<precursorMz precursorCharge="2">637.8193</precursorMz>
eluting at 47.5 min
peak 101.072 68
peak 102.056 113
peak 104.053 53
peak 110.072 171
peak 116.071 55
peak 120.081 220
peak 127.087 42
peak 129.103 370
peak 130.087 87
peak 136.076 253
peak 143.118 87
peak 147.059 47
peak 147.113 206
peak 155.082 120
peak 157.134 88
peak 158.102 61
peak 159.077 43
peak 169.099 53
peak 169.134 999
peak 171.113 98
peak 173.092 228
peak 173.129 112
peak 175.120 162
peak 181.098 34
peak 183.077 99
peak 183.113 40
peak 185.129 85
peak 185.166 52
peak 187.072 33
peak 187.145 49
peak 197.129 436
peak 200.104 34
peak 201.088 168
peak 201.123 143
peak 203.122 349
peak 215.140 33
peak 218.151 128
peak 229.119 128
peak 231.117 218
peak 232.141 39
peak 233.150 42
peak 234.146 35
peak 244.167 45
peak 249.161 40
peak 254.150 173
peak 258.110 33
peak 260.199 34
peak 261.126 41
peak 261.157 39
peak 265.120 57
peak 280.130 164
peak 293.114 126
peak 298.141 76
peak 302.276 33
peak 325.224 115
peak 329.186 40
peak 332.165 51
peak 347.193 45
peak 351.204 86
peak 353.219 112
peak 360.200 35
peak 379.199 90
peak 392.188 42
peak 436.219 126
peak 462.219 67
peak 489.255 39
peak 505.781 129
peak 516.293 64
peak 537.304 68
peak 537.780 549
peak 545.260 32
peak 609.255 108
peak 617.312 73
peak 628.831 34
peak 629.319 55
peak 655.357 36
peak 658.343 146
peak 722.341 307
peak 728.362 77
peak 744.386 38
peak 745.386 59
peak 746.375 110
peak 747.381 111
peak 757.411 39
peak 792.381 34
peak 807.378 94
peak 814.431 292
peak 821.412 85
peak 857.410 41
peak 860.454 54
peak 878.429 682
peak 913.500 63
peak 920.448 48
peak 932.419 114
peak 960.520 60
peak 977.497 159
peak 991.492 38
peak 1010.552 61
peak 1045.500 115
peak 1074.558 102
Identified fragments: 147.11: y1+ | 218.15: y2+ | 347.19: y3+ | 462.22: y4+ | 609.26: y5+ | 722.34: y6+ | 821.41: y7+ | 878.43: y8+ | 977.50: y9+ | 489.26: y9++ | 1074.56: y10+ | 537.78: y10++ | 201.09: b2+ | 298.14: b3+ | 129.10: y1-H2O+ | 130.09: y1-NH3+ | 201.12: y2-NH3+ | 329.19: y3-H2O+ | 545.26: y5-CH4SO+ | 658.34: y6-CH4SO+ | 757.41: y7-CH4SO+ | 814.43: y8-CH4SO+ | 913.50: y9-CH4SO+ | 1010.55: y10-CH4SO+ | 505.78: y10-CH4SO++ | 183.08: b2-H2O+ | 280.13: b3-H2O+ | 379.20: b4-H2O+ | 436.22: b5-H2O+ | 102.06: a1+ | 173.09: a2+ | 254.15: internal-PVG | 353.22: internal-PVGV | 104.05: imm M
Peptide matches:
1. EAPVGVLM(+15.99)DEAK, 0.99
Chemical formula: C54H91N13O20S
Bonds covered: 10 of 11
From protein: Uncharacterized protein (Esi_0159_0052, D7FLE8)
Protein's organism: Ectocarpus siliculosus

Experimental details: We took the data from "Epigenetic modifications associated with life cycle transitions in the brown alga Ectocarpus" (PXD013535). Species of origin: Ectocarpus siliculosus. Conditions of this sample: strain: Ec32; material: histones from isolated nuclei; extract: acid-extracted histones, SDS-PAGE gel band, protease digest. Peptides were generated by digestion with trypsin. MS2 spectra: HCD, acquired on Q Exactive HF-X.